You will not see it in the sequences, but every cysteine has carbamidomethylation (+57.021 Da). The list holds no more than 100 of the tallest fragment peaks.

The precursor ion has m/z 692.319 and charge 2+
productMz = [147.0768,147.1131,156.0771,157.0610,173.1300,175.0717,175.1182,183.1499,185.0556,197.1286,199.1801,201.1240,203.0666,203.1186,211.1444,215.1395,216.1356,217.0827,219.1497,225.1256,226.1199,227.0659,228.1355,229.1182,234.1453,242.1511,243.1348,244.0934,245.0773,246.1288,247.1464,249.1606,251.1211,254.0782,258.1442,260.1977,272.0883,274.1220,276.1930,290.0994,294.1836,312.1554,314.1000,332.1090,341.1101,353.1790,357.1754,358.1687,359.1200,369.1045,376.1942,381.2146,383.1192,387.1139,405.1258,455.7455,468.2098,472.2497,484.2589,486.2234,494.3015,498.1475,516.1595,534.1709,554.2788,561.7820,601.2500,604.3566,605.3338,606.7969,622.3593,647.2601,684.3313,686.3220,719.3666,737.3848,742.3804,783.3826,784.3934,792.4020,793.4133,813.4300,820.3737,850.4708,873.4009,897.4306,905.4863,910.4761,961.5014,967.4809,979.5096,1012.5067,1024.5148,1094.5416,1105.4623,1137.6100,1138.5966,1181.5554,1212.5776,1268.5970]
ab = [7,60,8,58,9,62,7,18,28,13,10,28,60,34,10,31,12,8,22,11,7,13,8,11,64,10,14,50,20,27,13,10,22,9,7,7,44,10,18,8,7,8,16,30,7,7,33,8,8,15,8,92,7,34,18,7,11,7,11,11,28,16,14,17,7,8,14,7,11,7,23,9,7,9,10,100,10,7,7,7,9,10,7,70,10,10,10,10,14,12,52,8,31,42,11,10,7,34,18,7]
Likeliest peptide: N[Deamidated]SSDEIDQIFSK 99%
Chemical formula: C58H90N14O25
Theoretical neutral mass: 1382.6202 Da
Intensity explained: 61%
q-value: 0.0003
Measured neutral mass: 1382.623 Da
Order not shown by the fragments: none
Fragment assignments:
mz,ion
737.3848,y6
381.2146,y3
850.4708,y7
234.1453,y2
175.0717,a2
147.1131,y1
203.0666,b2
979.5096,y8
244.0934,internal DQ
272.0883,b3-H2O
1094.5416,y9
387.1139,b4-H2O
357.1754,internal IDQ
215.1395,internal EI-CO
332.1090,internal SDE
494.3015,y4
185.0556,b2-H2O
201.1240,internal ID-CO
622.3593,y5
245.0773,internal DE
405.1258,b4
534.1709,b5
314.1000,internal SDE-H2O
243.1348,internal EI
961.5014,y8-H2O
516.1595,b5-H2O
227.0659,internal DE-H2O
216.1356,y2-H2O
486.2234,internal EIDQ
605.3338,y5-NH3
229.1182,internal ID
225.1256,internal EI-H2O
242.1511,internal QI
719.3666,y6-H2O
647.2601,b6
290.0994,b3
217.0827,internal DE-CO
1268.5970,y11

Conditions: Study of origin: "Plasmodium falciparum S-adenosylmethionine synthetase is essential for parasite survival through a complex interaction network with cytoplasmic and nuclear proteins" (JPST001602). The sample: organism: Plasmodium falciparum; strain: NF54; extract: streptavidin pull-down of biotinylated proteins; method: nanoLC-MS/MS Orbitrap Exploris 480 DDA positive mode. Proteins were digested with trypsin. Acquired with HCD fragmentation.